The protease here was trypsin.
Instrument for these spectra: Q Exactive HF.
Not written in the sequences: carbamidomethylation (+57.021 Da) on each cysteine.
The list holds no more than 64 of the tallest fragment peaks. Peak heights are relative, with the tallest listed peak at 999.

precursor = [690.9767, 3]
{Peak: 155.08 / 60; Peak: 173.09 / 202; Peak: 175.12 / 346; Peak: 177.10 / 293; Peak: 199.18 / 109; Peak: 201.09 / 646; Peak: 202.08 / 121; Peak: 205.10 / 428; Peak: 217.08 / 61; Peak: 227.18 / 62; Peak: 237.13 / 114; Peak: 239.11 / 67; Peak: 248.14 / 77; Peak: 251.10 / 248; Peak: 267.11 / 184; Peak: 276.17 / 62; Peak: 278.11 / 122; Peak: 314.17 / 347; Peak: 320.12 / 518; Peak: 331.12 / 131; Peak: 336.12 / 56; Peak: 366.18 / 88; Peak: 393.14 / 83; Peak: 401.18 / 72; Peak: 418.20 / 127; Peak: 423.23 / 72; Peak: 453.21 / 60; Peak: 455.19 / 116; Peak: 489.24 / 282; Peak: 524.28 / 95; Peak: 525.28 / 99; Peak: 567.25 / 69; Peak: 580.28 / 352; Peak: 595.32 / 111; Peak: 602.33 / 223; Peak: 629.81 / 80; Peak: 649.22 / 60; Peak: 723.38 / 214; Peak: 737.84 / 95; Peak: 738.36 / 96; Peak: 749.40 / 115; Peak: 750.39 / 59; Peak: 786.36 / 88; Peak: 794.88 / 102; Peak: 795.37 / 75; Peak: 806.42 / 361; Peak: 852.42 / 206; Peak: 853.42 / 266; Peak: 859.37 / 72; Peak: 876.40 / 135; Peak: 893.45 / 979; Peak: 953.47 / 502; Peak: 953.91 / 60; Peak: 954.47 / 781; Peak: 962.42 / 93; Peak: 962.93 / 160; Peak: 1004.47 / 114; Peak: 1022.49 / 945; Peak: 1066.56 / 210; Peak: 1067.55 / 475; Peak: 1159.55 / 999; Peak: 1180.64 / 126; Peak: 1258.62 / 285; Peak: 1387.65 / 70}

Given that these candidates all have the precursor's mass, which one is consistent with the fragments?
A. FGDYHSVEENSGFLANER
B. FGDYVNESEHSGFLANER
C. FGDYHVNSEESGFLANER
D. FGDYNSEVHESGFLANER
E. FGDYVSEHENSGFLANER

D, i.e. FGDYNSEVHESGFLANER. How many b and y ions does each candidate match? 12 for A, 14 for B, 13 for C, 18 for D and 12 for E.

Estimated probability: 99%
Explained peaks: 1159.55 is y10 | 893.45 is y8 | 1022.49 is y9 | 320.12 is b3 | 205.10 is b2 | 806.42 is y7 | 580.28 is y10++ | 175.12 is y1 | 177.10 is a2 | 1258.62 is y11 | 489.24 is y4 | 602.33 is y5 | 267.11 is HE internal | 962.93 is y17++ iso1 | 876.40 is y15++ | 331.12 is NSE internal | 418.20 is y3 | 278.11 is YN internal | 1004.47 is y9-H2O | 237.13 is VH internal | 794.88 is y14++ | 737.84 is y13++ | 962.42 is y17++ | 786.36 is y14-NH3++ | 366.18 is EVH internal | 393.14 is DYN internal | 629.81 is y11++ | 401.18 is y3-NH3 | 1387.65 is y12 | 239.11 is HE-CO internal | 217.08 is SE internal | 953.91 is y17-NH3++ | 453.21 is SEVH internal | 336.12 is GDY internal